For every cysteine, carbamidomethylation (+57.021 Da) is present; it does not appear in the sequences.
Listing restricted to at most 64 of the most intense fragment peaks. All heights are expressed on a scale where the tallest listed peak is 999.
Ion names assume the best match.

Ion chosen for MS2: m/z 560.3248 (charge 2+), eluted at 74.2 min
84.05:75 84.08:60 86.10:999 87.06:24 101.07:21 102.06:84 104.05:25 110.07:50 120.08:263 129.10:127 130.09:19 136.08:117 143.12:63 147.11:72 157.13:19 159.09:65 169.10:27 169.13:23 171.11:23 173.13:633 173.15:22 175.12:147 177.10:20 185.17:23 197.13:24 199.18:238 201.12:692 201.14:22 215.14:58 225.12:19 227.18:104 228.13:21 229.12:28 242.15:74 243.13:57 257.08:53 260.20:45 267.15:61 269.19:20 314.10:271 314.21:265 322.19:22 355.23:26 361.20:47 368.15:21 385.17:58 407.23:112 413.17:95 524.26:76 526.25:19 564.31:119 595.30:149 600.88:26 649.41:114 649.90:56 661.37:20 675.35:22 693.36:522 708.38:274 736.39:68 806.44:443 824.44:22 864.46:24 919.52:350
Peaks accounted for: y1 +R (175.12) | y2 +F (322.19) | y4 +EL (564.31) | y5 +E (693.36) | y6 +I (806.44) | y7 +L (919.52) | b2 +SL (201.12) | b3 +L (314.21) | y5-18 (675.35) | a2 (173.13) | internal LL-28 (199.18) | internal IE-28 (215.14) | internal IE-18 (225.12) | internal LL (227.18) | internal IE (243.13) | immonium E-18 (84.05) | immonium L/I (86.10) | immonium E (102.06) | immonium F (120.08)
Peptide call: SLLIEELFR
Reliability: 99%
Other possibilities: none
Formula: C52H86N12O15
Theoretical neutral mass: 1118.6336 Da
Precursor mass error: +1.3 ppm
Intensity explained: 66%
Bond coverage: 6 of 8
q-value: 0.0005
Neutral mass: 1118.635 Da
Residues whose order the peaks leave open: S1-L2, E6-L7

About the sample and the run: organism=Psylliodes chrysocephalus. Sample details: material: whole body, adult females (pool of 4). Proteins were cut into peptides with trypsin. The measurements used Q Exactive as the mass spectrometer and HCD for fragmentation.